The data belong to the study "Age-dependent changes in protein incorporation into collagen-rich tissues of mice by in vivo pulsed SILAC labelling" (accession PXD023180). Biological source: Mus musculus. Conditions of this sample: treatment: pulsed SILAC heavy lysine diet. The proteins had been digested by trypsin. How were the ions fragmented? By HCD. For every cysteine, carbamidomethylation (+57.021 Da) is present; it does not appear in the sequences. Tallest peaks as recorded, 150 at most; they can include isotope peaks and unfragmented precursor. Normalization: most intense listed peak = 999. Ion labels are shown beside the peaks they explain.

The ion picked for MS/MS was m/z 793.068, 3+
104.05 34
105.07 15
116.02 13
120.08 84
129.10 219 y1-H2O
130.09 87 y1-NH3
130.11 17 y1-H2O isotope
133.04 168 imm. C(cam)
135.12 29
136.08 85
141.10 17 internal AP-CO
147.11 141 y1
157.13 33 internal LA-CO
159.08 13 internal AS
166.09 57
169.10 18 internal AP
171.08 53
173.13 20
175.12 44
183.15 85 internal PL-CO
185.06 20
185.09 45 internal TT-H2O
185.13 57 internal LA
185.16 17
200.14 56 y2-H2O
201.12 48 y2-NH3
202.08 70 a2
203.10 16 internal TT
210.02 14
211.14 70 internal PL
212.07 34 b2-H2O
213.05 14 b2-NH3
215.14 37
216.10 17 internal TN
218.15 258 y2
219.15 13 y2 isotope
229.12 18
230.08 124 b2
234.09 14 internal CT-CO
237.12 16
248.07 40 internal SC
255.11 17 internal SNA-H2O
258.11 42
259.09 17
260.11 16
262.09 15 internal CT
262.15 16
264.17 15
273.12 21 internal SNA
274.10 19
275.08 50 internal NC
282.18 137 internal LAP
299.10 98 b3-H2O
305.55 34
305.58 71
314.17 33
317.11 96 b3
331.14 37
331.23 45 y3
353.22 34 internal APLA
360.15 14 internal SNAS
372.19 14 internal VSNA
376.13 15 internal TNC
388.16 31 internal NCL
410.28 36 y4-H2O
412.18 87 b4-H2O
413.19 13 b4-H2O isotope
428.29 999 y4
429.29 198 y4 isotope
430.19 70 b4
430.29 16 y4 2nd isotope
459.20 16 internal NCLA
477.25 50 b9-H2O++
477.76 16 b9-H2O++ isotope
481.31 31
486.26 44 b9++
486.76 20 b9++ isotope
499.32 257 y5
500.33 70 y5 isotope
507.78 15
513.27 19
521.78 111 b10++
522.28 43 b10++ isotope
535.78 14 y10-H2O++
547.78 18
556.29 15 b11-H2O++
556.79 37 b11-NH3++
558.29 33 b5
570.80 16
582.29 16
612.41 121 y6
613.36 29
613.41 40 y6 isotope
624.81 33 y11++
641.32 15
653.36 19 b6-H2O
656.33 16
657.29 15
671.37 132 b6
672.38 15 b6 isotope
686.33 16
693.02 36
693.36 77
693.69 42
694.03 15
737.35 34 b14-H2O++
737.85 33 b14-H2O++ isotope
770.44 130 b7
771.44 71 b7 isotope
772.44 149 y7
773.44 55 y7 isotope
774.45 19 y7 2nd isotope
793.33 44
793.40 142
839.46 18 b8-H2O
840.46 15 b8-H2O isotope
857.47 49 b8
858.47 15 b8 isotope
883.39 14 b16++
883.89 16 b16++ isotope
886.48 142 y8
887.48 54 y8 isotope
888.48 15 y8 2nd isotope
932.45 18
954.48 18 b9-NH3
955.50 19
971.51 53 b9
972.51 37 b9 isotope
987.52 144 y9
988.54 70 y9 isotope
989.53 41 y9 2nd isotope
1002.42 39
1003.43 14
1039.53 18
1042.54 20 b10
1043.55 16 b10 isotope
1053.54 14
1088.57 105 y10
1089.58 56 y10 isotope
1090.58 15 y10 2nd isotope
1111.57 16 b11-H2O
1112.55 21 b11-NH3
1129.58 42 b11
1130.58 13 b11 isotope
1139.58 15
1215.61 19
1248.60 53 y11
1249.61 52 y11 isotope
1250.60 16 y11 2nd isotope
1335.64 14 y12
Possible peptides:
  DNSLKIVSNASCTTNCLAPLAK, 99%
Elemental formula: C98H169N29O35S2
Calculated monoisotopic mass: 2376.1777 Da
Explained intensity: 80%
Cleavage: one end was not made by the enzyme